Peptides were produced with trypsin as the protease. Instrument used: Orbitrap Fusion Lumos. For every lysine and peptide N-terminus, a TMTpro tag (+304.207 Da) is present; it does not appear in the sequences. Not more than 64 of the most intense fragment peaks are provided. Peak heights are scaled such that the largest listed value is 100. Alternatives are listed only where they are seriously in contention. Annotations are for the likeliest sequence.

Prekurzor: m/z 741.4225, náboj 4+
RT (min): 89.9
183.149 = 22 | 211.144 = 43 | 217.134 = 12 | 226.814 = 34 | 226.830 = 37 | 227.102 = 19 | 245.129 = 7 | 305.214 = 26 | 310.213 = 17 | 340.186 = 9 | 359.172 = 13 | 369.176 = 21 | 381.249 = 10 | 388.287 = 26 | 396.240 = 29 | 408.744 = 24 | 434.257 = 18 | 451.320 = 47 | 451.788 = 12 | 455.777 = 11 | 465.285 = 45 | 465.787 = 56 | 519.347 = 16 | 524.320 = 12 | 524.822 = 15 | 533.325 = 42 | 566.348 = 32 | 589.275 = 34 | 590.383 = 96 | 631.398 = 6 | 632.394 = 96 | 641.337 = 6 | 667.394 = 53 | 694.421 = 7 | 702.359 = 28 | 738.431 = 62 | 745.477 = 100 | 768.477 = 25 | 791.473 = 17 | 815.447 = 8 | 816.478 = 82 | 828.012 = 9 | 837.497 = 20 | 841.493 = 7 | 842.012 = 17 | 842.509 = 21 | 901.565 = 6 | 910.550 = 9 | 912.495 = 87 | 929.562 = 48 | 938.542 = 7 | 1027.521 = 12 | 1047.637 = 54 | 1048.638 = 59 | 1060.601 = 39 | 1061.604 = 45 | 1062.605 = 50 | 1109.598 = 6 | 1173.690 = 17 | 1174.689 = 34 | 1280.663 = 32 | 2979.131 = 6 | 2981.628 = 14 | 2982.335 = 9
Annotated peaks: b4 = 745.477, b3 = 632.394, y8 = 912.495, b2 = 533.325, y5 = 589.275, y12 = 1280.663, y6 = 702.359, cleaved tag = 305.214, b8^2 = 768.477, int PGVD = 369.176, b9^2 isotope = 842.509, b1 = 434.257, b9^2 = 842.012, int PFNK = 791.473, int VLP = 310.213, int PFN = 359.172, y9 = 1027.521, int PLLG = 381.249, y7 = 815.447, int PFNKF = 938.542, int FNK = 694.421, int FNKF = 841.493, y17^2 = 1109.598
Proposed peptide: EVVLPFNKFPGVDPLLGPEMR (0.99)
Precursor mass error: -1.3 ppm
Explained intensity: 35%
Cleavages seen: 11 of 20
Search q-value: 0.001
Observed mass: 2961.661 Da
Residues whose order the peaks leave open: P5-K8, P10-V12, G17-R21
Another precursor seems to contribute: TLAPEIMIPLVATDK (3+, m/z 740.78): y1 = 451.320, b2 = 519.347, y2 = 566.348, b3 = 590.383, y3 = 667.394, y4 = 738.431, b5 = 816.478, y5 = 837.497, b6 = 929.562, y7 = 1047.637, b7 = 1060.601, b8 = 1173.690